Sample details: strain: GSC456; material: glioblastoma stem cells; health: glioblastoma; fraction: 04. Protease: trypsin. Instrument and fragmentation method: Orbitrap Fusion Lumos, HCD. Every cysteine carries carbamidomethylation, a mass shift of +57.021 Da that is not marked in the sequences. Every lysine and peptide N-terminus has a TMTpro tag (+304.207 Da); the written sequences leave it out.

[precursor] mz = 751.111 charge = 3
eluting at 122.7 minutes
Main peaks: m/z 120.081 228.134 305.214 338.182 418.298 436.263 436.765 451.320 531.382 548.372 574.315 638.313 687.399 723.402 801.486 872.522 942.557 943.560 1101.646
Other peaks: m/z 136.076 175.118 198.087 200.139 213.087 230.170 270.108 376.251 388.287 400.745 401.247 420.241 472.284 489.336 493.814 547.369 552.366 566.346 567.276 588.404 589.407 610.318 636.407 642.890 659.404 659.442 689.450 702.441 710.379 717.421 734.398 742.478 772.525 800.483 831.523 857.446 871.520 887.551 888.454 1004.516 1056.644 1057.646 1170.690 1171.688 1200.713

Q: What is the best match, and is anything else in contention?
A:
1) AIGLLDVDVYGPSVPK	very high

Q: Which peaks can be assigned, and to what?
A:
- y2, 548.372
- y1, 451.320
- b8, 1101.646
- y6-NH3(2+), 436.263
- cleaved tag, 305.214
- b6, 887.551
- immonium Y, 136.076
- b4, 659.442
- y6-NH3, 871.520
- b9, 1200.713
- b2, 489.336
- b1, 376.251
- y5, 831.523
- b5, 772.525

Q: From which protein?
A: Iron-sulfur cluster transfer protein NUBPL (NUBPL, Q8TB37), residues 100 to 115.

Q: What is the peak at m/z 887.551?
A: Ion b6 is the peak at m/z 887.551: the first 6 residues (AIGLLD), charge 1+.